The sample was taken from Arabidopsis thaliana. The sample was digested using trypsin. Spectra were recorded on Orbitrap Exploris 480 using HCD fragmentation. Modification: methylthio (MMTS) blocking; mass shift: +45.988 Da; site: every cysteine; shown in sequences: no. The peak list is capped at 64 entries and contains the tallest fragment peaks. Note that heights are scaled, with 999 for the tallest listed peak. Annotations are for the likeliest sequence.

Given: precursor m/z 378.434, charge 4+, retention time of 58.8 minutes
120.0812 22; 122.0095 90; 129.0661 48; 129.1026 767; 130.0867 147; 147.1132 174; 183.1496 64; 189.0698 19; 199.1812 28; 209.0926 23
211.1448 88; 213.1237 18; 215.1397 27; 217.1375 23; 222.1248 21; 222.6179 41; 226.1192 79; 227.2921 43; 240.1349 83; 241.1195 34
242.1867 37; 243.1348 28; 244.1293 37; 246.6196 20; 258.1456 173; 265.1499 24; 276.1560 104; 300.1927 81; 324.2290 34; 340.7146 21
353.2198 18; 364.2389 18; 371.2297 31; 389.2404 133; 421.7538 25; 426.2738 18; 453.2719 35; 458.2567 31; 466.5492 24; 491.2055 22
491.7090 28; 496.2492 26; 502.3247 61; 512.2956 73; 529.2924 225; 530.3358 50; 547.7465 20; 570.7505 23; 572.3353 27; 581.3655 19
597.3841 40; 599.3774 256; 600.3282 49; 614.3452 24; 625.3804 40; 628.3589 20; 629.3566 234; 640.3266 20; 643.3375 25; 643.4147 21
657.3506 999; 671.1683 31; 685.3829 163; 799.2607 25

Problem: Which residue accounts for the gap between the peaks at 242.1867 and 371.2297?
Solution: The two peaks differ by 129.0430; this matches glutamate (E), residue mass 129.0426.

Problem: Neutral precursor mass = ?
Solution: M = (m/z − 1.00728) × 4 = 1509.707 Da.

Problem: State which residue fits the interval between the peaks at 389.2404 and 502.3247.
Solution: Delta = 113.0843; match: leucine or isoleucine (L/I) (residue mass 113.0841).

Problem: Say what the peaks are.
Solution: y1 +K 147.1132 | y2 +E 276.1560 | y3 +L 389.2404 | y4 +L 502.3247 | y5 +P 599.3774 | y5²⁺ 300.1927 | y6²⁺ +K 364.2389 | y7²⁺ +D 421.7538 | y8²⁺ +C 496.2492 | y9²⁺ +C 570.7505 | y11³⁺ +KE 466.5492 | b2 +LK 242.1867 | b3 +E 371.2297 | y1-H2O 129.1026 | y1-NH3 130.0867 | y2-H2O 258.1456 | y5-H2O 581.3655 | b3-H2O 353.2198 | PLL internal 324.2290 | PLLE internal 453.2719

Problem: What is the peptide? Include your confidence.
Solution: LKECCDKPLLEK
Reliability: high

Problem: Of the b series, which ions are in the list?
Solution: b2 and b3.

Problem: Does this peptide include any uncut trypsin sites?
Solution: 1 found, after K2.